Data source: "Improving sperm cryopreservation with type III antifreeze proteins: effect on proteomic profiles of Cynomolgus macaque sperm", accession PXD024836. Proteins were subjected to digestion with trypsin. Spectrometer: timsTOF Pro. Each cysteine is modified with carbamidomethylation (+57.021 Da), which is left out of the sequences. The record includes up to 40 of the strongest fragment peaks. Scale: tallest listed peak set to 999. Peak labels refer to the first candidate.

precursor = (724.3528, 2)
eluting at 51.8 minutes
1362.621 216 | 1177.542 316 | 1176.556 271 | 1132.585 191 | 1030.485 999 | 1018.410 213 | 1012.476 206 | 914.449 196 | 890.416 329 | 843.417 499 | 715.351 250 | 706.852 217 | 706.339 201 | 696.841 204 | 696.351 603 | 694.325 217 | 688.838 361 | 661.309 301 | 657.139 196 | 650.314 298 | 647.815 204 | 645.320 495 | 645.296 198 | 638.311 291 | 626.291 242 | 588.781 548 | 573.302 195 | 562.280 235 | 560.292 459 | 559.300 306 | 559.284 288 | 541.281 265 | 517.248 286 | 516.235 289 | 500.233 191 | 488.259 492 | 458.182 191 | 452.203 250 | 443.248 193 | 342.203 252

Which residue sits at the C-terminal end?
Residue: lysine (K).

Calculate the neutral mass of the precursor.
1446.691 Da, found by subtracting 1.00728 from the m/z and multiplying the difference by 2.

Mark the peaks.
- 488.259: y(4)
- 500.233: b(10)-H2O++
- 516.235: b(5)-H2O
- 559.300: y(5)
- 588.781: y(10)++
- 645.320: y(11)++
- 688.838: y(12)++
- 696.351: y(6)
- 715.351: prec-H2O++
- 843.417: y(7)
- 914.449: y(8)
- 1012.476: y(9)-NH3
- 1176.556: y(10)

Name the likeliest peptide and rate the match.
ASLFDAFHAGFHK 0.99

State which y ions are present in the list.
y4, y5, y6, y7, y8, y10, y11 and y12.

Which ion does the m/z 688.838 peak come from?
For m/z 688.838, the assignment is y(12)++: the last 12 residues (SLFDAFHAGFHK), charge 2+.